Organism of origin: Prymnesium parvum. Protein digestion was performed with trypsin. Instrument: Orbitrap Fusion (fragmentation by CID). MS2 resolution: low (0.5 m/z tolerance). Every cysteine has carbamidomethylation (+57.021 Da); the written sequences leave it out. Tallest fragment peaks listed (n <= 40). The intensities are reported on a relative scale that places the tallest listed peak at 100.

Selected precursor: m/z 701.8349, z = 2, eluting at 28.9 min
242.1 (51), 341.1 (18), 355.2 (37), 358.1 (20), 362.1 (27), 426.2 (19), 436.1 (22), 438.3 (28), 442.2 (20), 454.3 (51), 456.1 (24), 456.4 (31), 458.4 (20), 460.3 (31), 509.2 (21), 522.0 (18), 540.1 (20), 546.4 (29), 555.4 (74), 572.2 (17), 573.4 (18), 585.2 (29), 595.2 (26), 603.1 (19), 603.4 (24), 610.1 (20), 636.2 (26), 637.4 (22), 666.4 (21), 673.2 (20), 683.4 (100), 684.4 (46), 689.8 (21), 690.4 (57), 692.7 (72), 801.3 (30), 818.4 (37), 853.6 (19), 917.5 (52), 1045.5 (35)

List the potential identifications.
MPEQVQSGPSTGGK
Probability: 90%
Runners-up: none found

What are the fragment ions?
358.1 (b3) | 362.1 (y4) | 546.4 (y6) | 585.2 (b5) | 603.4 (y7) | 690.4 (y8) | 692.7 (precursor-H2O++) | 818.4 (y9) | 917.5 (y10) | 1045.5 (y11)

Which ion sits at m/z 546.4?
Identity of m/z 546.4: y6 - the last 6 residues (PSTGGK), charge 1+.

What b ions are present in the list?
b3 and b5.

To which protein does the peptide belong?
FHA domain-containing protein (AB1Y20_002213, A0AB34J8A5), residues 858 to 871.